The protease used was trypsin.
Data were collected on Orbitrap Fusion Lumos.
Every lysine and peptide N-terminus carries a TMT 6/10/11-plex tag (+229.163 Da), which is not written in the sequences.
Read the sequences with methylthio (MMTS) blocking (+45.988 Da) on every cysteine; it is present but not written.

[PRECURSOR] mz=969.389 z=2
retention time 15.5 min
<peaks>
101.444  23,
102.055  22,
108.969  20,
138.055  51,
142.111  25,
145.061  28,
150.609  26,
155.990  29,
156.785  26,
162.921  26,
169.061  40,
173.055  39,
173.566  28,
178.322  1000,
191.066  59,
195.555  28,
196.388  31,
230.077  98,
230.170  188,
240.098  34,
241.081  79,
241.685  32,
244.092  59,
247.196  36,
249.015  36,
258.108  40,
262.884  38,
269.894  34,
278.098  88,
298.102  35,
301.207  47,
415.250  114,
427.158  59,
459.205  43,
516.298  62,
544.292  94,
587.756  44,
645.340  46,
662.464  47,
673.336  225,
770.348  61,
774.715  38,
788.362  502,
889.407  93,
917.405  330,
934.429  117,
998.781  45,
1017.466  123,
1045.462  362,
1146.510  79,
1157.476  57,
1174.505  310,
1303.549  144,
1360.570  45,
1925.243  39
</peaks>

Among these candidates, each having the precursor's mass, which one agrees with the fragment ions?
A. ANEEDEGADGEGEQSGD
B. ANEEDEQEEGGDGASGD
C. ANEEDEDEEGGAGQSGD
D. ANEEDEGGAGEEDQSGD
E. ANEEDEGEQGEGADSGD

It's B: ANEEDEQEEGGDGASGD. b and y ions matched to peaks: 9 for A, 12 for B, 8 for C, 8 for D and 8 for E.

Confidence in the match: 0.99
Ion assignments: 191.07 is y2 +GD, 278.10 is y3 +S, 301.21 is b1 +A, 415.25 is b2 +N, 544.29 is b3 +E, 673.34 is b4 +E, 788.36 is b5 +D, 917.41 is b6 +E, 1045.46 is b7 +Q, 1174.51 is b8 +E, 1303.55 is b9 +E, 1360.57 is b10 +G, 173.06 is y2-H2O, 770.35 is b5-H2O, 1157.48 is b8-NH3, 516.30 is a3, 645.34 is a4, 889.41 is a6, 1017.47 is a7, 1146.51 is a8, 145.06 is SG internal, 230.08 is GGD internal, 240.10 is EQ-H2O internal, 244.09 is NE internal, 258.11 is EQ internal, 102.06 is immonium E, 230.17 is intact tag